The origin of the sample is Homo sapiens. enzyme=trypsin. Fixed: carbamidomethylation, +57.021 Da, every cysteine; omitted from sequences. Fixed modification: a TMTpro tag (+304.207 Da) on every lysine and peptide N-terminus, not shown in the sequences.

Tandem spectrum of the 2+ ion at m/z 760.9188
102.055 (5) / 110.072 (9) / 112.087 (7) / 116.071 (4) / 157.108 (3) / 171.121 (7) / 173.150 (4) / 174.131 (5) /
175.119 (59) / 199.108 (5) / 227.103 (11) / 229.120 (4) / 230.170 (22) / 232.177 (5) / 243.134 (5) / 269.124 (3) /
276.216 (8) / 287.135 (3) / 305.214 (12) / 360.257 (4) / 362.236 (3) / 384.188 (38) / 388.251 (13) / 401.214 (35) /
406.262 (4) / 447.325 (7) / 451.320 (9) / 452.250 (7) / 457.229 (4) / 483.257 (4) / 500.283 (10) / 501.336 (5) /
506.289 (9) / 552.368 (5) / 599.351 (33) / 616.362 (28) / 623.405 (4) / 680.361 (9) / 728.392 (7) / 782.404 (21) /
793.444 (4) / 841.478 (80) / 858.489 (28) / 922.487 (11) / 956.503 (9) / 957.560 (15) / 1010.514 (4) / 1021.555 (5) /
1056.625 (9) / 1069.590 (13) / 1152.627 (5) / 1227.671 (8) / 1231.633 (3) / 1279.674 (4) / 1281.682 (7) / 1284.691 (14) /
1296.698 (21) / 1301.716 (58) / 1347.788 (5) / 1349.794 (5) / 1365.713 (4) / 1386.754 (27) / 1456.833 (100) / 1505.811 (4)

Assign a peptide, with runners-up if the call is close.
1) M[Oxidation]LDLEVVPER, confident, 99%

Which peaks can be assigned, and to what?
102.06	Imm-E
112.09	Imm-R-NH3
157.11	y1-H2O+
175.12	y1+
287.14	y2-NH3+
305.21	intact tag
384.19	y3-NH3+
401.21	y3+
452.25	b1+
457.23	int. DLEV
483.26	y4-NH3+
500.28	y4+
501.34	b2-CH4SO+
599.35	y5+
616.36	b3-CH4SO+
680.36	b3+
728.39	y6+
793.44	b4+
841.48	y7+
858.49	b5-CH4SO+
922.49	b5+
956.50	y8+
957.56	b6-CH4SO+
1021.56	b6+
1056.63	b7-CH4SO+
1069.59	y9+

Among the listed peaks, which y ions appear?
y1, y3, y4, y5, y6, y7, y8 and y9.

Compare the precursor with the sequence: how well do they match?
Theoretical m/z = 760.9193, thus error = -0.7 ppm.

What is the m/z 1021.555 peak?
m/z 1021.555 corresponds to b6+, i.e. the first 6 residues (MLDLEV), charge 1+.